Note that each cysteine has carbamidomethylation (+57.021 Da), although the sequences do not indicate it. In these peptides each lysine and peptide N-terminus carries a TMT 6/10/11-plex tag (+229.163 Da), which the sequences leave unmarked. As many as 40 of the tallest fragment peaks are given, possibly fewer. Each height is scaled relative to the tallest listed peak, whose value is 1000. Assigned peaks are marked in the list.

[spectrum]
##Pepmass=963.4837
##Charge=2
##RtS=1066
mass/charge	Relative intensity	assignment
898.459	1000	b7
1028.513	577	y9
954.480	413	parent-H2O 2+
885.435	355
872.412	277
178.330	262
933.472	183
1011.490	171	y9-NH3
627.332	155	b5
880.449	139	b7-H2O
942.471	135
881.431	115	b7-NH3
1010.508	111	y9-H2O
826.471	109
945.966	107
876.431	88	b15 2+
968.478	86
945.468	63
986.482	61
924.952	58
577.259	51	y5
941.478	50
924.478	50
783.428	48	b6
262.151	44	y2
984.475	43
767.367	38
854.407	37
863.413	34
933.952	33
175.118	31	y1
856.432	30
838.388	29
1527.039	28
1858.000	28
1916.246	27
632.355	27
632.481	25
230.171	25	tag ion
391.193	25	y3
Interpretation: AGPGDRDPPTRGEESR (confidence 0.90)
Calculated monoisotopic mass: 1924.9554 Da | Precursor mass error: -1.3 ppm | Share of listed intensity explained: 58% | Bonds covered: 7 of 15 | Taxon: Homo sapiens | Precursor neutral mass: 1924.953 Da | Stretches of unproven order: A1-D5, P8-R11, G12-E13

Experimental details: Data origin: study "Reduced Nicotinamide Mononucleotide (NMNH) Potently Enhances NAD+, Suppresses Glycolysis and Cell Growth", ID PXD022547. In terms of species, the sample is from Homo sapiens. Sample details: material: cultured cells. enzyme=trypsin. MS2 spectra: HCD, acquired on Orbitrap Fusion Lumos.